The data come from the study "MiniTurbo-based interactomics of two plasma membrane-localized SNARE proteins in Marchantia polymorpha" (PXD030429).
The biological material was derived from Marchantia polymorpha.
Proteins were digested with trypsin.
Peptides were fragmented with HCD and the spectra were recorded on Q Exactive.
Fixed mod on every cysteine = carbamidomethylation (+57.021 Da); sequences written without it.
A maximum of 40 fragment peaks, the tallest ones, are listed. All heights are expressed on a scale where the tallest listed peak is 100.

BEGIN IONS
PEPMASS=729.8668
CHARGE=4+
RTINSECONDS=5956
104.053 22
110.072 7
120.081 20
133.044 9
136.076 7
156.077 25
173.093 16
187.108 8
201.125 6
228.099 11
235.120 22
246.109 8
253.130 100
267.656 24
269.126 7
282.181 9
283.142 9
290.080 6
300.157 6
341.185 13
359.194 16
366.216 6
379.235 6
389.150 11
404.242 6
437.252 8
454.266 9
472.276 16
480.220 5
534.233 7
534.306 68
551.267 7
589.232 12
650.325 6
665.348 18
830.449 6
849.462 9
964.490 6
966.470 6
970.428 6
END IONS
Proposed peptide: GSTLIINMPGNPNAVAECLDALMPALPH
Conf.: strong, 90%
Modified residues: only the fixed ones
Elemental formula: C126H206N34O39S3
Theoretical neutral mass: 2915.4344 Da
Mass error: +1.3 ppm
Bond coverage: 12 of 27
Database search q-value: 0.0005
Observed mass: 2915.438 Da
Fragment matches: 104.053 = imm M, 110.072 = imm H, 133.044 = imm C(cam), 156.077 = y1, 228.099 = b3-H2O, 235.120 = y2-H2O, 246.109 = b3, 253.130 = y2, 267.656 = y5++, 269.126 = PGN internal, 282.181 = PAL internal, 283.142 = PNA internal, 290.080 = EC internal, 300.157 = VAE internal, 341.185 = b4-H2O, 359.194 = b4, 366.216 = y3, 379.235 = PALP internal, 389.150 = CLD internal, 437.252 = y4, 454.266 = b5-H2O, 472.276 = b5, 480.220 = PGNPN internal, 534.306 = y5, 665.348 = y6, 830.449 = b8, 849.462 = y8, 964.490 = y9